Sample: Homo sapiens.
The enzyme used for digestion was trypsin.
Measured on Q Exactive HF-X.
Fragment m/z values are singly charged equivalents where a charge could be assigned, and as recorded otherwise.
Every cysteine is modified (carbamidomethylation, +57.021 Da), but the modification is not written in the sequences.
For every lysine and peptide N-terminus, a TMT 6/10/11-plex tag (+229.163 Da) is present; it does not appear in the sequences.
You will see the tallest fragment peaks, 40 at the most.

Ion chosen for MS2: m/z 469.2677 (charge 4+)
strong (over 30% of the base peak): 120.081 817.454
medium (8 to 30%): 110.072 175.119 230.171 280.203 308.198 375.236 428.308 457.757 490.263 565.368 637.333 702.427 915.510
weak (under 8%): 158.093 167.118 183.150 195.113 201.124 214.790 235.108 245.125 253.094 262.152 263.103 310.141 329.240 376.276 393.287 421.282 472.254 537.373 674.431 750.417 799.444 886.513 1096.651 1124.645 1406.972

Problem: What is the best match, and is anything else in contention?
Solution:
1) VVHHDPPLLFDLSR, probability 0.99

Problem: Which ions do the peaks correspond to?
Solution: {"y1": 175.119, "y2": 262.152, "y3": 375.236, "y4": 490.263, "y5": 637.333, "y6": 750.417, "b1": 329.240, "b2": 428.308, "b3": 565.368, "b4": 702.427, "b5": 817.454, "b6^2+": 457.757, "b8": 1124.645, "y1-17": 158.093, "y2-17": 245.125, "y4-18": 472.254, "b5-18": 799.444, "a3": 537.373, "a4": 674.431, "a8": 1096.651, "int(PP-28)": 167.118, "int(PP)": 195.113, "int(LS)": 201.124, "int(FD-28)": 235.108, "int(HD)": 253.094, "int(FD)": 263.103, "int(PPL)": 308.198, "int(DPP)": 310.141, "int(PPLL)": 421.282, "H immonium": 110.072, "F immonium": 120.081, "whole tag": 230.171}